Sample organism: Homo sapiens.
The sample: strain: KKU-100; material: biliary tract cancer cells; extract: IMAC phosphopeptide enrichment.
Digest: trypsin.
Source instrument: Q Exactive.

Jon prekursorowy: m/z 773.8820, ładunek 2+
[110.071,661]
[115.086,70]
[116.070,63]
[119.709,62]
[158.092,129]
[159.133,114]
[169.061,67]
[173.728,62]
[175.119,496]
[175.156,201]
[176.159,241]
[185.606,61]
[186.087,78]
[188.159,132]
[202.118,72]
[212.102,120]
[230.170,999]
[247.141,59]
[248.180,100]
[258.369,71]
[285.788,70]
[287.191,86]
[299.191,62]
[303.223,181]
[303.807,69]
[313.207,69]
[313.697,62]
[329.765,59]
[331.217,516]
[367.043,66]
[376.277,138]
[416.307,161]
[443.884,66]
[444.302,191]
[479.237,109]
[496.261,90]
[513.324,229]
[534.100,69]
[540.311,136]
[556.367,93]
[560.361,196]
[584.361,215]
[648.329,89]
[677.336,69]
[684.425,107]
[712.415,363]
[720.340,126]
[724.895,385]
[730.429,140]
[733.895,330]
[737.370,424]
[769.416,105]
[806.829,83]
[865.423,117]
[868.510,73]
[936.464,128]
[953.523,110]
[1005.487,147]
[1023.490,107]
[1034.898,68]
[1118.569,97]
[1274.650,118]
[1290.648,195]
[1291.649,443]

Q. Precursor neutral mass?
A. Subtract 1.00728 from the m/z and multiply the result by 2: 1545.749 Da.

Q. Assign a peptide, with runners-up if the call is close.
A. (+229.16)-TIS(+79.97)AQPSGPSHR [firm, 99%]

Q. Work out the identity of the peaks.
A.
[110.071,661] [H immonium]
[115.086,70] [unknown]
[116.070,63] [unknown]
[119.709,62] [unknown]
[158.092,129] [y1-NH3]
[159.133,114] [unknown]
[169.061,67] [unknown]
[173.728,62] [unknown]
[175.119,496] [y1]
[175.156,201] [unknown]
[176.159,241] [unknown]
[185.606,61] [unknown]
[186.087,78] [unknown]
[188.159,132] [unknown]
[202.118,72] [unknown]
[212.102,120] [unknown]
[230.170,999] [whole tag]
[247.141,59] [unknown]
[248.180,100] [unknown]
[258.369,71] [unknown]
[285.788,70] [unknown]
[287.191,86] [unknown]
[299.191,62] [unknown]
[303.223,181] [a1]
[303.807,69] [unknown]
[313.207,69] [unknown]
[313.697,62] [unknown]
[329.765,59] [unknown]
[331.217,516] [b1]
[367.043,66] [unknown]
[376.277,138] [unknown]
[416.307,161] [a2]
[443.884,66] [unknown]
[444.302,191] [b2]
[479.237,109] [y4-NH3]
[496.261,90] [y4]
[513.324,229] [b3-H3PO4]
[534.100,69] [unknown]
[540.311,136] [unknown]
[556.367,93] [unknown]
[560.361,196] [unknown]
[584.361,215] [b4-H3PO4]
[648.329,89] [unknown]
[677.336,69] [unknown]
[684.425,107] [unknown]
[712.415,363] [b5-H3PO4]
[720.340,126] [y7-NH3]
[724.895,385] [parent-H3PO4++]
[730.429,140] [unknown]
[733.895,330] [unknown]
[737.370,424] [y7]
[769.416,105] [unknown]
[806.829,83] [unknown]
[865.423,117] [y8]
[868.510,73] [unknown]
[936.464,128] [y9]
[953.523,110] [b8-H3PO4]
[1005.487,147] [y10-H3PO4]
[1023.490,107] [unknown]
[1034.898,68] [unknown]
[1118.569,97] [y11-H3PO4]
[1274.650,118] [unknown]
[1290.648,195] [unknown]
[1291.649,443] [unknown]

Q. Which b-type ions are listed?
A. b1 and b2.